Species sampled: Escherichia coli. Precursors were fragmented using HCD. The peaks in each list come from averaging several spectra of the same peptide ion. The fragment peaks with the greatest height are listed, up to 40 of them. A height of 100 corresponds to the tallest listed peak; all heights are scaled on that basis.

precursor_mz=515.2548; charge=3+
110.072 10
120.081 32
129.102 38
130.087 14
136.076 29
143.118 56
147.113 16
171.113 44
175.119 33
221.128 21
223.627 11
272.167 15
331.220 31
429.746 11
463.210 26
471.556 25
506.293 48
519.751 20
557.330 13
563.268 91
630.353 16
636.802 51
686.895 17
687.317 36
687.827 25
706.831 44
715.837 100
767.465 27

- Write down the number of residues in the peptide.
  Residues: 13.

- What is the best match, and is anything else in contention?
  LGTFSISYNDDRR, firm

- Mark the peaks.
  120.081	imm(F)
136.076	imm(Y)
143.118	a(2)
171.113	b(2)
175.119	y(1)
223.627	y(3)++
331.220	y(2)
463.210	y(7)++
519.751	y(8)++
563.268	y(9)++
636.802	y(10)++
706.831	y(12)-H2O++
715.837	y(12)++

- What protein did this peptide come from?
  Probable outer membrane usher protein EcpC (ecpC, P77802), residues 497 to 509.

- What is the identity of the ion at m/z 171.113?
  The annotation at m/z 171.113 is b(2), which stands for the first 2 residues (LG), charge 1+.

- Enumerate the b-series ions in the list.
  b2.

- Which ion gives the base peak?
  For m/z 715.837, the assignment is y(12)++: the last 12 residues (GTFSISYNDDRR), charge 2+.